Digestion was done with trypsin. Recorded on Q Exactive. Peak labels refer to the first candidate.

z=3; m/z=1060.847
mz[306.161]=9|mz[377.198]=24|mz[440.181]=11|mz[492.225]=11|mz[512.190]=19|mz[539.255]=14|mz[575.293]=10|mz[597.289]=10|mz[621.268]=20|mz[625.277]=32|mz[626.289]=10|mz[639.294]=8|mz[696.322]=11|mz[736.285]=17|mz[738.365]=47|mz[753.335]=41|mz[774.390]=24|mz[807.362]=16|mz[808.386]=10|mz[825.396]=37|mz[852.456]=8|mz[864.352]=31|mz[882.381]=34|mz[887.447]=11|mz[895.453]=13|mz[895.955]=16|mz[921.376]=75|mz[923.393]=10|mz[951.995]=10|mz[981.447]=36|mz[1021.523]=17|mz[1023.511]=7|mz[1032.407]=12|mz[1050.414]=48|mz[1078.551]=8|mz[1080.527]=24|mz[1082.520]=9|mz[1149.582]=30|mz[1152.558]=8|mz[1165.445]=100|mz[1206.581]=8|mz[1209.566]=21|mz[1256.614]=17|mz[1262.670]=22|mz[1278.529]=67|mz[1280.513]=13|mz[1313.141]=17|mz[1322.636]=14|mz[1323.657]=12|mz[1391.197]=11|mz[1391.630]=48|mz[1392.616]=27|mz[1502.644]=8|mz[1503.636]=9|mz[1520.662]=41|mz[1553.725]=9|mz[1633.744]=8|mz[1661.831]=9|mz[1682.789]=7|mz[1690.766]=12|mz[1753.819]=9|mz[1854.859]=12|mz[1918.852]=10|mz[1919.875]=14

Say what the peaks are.
y2 at 306.161 | y3 at 377.198 | y4 at 492.225 | y5 at 621.268 | y6 at 736.285 | y8 at 864.352 | y9 at 921.376 | y10 at 1050.414 | y11 at 1165.445 | y12 at 1278.529 | y13 at 1391.630 | y13++ at 696.322 | y14 at 1520.662 | y15 at 1633.744 | y16 at 1690.766 | y18 at 1918.852 | b4 at 512.190 | b5 at 625.277 | b6 at 738.365 | b7 at 825.396 | b9 at 1021.523 | b10 at 1078.551 | b11 at 1149.582 | b11++ at 575.293 | b12 at 1262.670 | b15++ at 774.390 | b17++ at 895.453 | b18++ at 951.995 | y10-H2O at 1032.407 | y14-H2O at 1502.644 | y14-NH3 at 1503.636 | b17++ isotope at 895.955

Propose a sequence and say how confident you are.
VC[Carbamidomethyl]HDIISPVGAINNGLELLDEGGADEDAMR - high, 90%

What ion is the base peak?
At m/z 1165.445: y11, corresponding to the last 11 residues (DEGGADEDAMR), charge 1+.

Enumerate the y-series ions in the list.
y2, y3, y4, y5, y6, y8, y9, y10, y11, y12, y13, y14, y15, y16 and y18.